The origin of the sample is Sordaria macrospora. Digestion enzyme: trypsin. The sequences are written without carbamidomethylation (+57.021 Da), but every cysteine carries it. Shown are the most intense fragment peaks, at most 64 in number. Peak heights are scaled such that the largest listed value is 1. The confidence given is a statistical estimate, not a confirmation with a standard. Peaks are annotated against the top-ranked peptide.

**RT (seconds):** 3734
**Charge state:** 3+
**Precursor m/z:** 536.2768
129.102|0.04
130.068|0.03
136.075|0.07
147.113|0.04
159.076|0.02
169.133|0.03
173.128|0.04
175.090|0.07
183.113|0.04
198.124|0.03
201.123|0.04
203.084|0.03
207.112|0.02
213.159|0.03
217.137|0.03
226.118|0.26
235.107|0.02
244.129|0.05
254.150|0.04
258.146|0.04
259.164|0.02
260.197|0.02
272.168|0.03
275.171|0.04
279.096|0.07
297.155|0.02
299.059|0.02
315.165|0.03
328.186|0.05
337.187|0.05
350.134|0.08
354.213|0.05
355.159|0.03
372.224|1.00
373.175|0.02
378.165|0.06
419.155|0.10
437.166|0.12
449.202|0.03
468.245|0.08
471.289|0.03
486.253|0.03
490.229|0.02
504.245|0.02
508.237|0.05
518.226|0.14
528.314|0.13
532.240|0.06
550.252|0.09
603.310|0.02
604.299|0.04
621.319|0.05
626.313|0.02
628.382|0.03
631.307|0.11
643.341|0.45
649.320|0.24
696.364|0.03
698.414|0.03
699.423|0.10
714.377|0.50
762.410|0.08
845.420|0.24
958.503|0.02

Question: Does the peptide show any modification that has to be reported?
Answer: Yes. To report: deamidation on N10.

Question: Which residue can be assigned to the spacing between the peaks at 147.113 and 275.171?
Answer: Observed difference: 128.058. Matching residue: glutamine (Q). Residue mass: 128.059.

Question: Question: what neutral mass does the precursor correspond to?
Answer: A neutral mass of 1605.809 Da follows from (m/z − 1.00728) × 3.

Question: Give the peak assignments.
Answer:
147.113 y1 +K
275.171 y2 +Q
372.224 y3 +P
471.289 y4 +V
528.314 y5 +G
643.341 y6 +N[Deamidated]
714.377 y7 +A
845.420 y8 +M
958.503 y9 +I
201.123 b2 +IS
550.252 b5 +AYD
649.320 b6 +V
762.410 b7 +I
129.102 y1-18
258.146 y2-17
354.213 y3-18
626.313 y6-17
183.113 b2-18
254.150 b3-18
532.240 b5-18
631.307 b6-18
173.128 a2
159.076 int(SA)
175.090 int(MA-28)
198.124 int(PQ-28)
203.084 int(MA)
207.112 int(AY-28)
213.159 int(VI)
226.118 int(PQ)
235.107 int(AY)
279.096 int(YD)
328.186 int(DVI)
350.134 int(AYD)
378.165 int(YDV)
437.166 int(SAYD)
449.202 int(AYDV)
136.075 imm. Y

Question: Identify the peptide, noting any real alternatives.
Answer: ISAYDVIMAN[Deamidated]GVPQK
Posterior probability: 0.99